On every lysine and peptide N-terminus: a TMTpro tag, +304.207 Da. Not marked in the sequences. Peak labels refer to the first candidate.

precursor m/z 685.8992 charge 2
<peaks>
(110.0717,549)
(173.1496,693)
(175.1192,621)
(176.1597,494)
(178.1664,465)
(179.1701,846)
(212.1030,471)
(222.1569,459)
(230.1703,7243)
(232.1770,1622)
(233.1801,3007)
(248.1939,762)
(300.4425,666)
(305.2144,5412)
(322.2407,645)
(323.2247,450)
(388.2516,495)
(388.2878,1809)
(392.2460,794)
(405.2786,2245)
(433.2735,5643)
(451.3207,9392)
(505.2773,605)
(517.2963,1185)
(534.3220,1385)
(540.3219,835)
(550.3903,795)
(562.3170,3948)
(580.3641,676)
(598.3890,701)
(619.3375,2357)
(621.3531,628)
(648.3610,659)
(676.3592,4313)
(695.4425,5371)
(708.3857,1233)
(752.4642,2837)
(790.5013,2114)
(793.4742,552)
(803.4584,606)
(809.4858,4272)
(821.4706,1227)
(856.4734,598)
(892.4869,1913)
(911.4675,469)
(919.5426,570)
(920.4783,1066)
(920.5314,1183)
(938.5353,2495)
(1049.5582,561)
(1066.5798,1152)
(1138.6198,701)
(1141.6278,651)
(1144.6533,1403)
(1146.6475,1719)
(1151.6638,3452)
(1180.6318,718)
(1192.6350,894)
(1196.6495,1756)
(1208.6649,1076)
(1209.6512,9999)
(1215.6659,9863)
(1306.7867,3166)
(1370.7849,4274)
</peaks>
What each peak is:
y1 +K: 451.32
y2 +F: 598.39
y3 +P: 695.44
y4 +G: 752.46
y5 +G: 809.49
y6 +E: 938.54
b1 +Q: 433.27
b2 +E: 562.32
b3 +G: 619.34
b4 +G: 676.36
b6 +PF: 920.48
a1: 405.28
a2: 534.32
a4: 648.36
a6: 892.49
int(GGP): 212.10
intact tag: 305.21
Candidate sequences:
* QEGGPFK - 99%
Modified residues: only the fixed ones
Formula: C50[13C]14H101N11[15N]4O17
Monoisotopic mass: 1369.7851 Da
Precursor error: -0.9 ppm
Bond coverage: 6 of 6
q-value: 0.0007
Organism: Homo sapiens
Precursor neutral mass: 1369.784 Da

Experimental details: The material is from Homo sapiens. Digestion enzyme: trypsin. Spectra from Q Exactive HF-X. Peaks come from MaxQuant's processed lists, in which most multiply charged fragments are given as 1+.